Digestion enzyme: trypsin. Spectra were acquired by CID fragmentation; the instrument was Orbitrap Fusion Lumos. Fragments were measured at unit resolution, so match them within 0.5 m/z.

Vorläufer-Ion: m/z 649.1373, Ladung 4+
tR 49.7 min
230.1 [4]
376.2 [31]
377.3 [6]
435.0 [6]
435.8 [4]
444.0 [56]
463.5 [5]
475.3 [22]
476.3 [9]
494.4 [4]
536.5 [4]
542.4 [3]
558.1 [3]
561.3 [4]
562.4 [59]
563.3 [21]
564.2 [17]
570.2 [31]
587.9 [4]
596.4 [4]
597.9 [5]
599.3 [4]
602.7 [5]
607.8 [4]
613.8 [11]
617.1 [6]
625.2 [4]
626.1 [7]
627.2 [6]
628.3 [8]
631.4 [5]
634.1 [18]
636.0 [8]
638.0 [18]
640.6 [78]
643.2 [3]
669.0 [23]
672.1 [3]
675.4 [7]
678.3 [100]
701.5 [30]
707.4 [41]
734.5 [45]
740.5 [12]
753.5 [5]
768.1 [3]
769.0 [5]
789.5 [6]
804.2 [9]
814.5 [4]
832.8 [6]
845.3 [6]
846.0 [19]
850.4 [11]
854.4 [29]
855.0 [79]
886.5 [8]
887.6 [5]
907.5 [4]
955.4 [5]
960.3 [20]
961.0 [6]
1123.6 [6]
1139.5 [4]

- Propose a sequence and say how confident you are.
  [+229.1629]-TK[+229.1629]PPRPDSPATTPNISVK[+229.1629] (prob. 99%)

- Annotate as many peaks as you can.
  376.2 (y(1)); 475.3 (y(2)); 562.4 (y(3)); 675.4 (y(4)); 789.5 (y(5)); 886.5 (y(6)); 444.0 (y(6)²⁺); 494.4 (y(7)²⁺); 636.0 (y(16)³⁺); 753.5 (b(10)²⁺); 804.2 (b(11)²⁺); 854.4 (b(12)²⁺); 570.2 (b(12)³⁺); 960.3 (b(14)²⁺); 640.6 (b(14)³⁺); 678.3 (b(15)³⁺); 707.4 (b(16)³⁺); 740.5 (b(17)³⁺); 377.3 (y(1) 13C); 476.3 (y(2) 13C); 563.3 (y(3) 13C); 887.6 (y(6) 13C)